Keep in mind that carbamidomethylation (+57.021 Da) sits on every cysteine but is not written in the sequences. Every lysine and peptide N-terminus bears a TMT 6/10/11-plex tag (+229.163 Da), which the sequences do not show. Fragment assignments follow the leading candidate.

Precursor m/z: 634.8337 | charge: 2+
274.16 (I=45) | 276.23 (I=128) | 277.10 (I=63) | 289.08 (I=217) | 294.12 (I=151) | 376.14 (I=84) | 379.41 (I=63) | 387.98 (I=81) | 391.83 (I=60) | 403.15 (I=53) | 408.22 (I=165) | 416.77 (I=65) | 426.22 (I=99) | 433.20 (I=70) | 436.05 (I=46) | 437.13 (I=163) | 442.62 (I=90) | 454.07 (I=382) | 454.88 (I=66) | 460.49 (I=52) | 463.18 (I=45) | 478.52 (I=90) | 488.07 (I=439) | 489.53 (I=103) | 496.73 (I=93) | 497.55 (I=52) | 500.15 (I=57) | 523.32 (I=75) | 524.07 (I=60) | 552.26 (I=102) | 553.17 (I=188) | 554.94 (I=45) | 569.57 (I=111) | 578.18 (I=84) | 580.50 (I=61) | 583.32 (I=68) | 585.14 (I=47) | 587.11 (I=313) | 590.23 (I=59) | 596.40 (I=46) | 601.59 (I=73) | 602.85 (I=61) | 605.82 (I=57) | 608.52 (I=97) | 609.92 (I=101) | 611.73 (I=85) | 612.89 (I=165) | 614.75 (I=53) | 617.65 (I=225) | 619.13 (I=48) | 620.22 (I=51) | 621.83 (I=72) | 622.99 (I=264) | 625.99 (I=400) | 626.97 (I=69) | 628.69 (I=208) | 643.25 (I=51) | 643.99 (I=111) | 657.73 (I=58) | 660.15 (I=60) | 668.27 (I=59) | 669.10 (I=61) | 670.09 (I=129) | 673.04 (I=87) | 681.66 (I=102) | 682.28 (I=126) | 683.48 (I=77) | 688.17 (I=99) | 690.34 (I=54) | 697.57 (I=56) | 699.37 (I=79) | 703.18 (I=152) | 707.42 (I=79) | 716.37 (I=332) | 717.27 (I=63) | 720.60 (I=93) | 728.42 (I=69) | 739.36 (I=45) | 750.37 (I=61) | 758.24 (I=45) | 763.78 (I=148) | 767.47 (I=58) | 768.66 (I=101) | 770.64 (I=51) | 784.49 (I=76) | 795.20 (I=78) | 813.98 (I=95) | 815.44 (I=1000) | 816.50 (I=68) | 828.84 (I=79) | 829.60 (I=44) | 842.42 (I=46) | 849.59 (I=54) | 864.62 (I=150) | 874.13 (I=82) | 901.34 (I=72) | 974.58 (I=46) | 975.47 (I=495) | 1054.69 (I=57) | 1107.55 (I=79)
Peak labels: b5 815.44, b6 975.47, parent-18^2+ 625.99, y3 454.07, b4 716.37, y4 553.17, y3-17 437.13, y2 294.12, y5 682.28, b5 isotope 816.50, y3 isotope 454.88, b4 isotope 717.27
Possible identities:
- MLLEVCQF 0.98
Modified residues: only the fixed ones
Monoisotopic mass: 1267.6508 Da
Precursor mass error: +1.6 ppm
Cleavages seen: 4 of 7
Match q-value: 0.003
Protein match: Spectrin beta chain, erythrocytic (SPTB, P11277)
Location: 2007-2014
Organism: Homo sapiens
Residues the ladder does not order: M1-L3, Q7-F8

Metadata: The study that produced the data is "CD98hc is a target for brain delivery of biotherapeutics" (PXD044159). organism=Homo sapiens. The digesting enzyme was trypsin. Instrument: Orbitrap Fusion, CID. Low-resolution MS/MS; allow 0.5 m/z on fragment masses.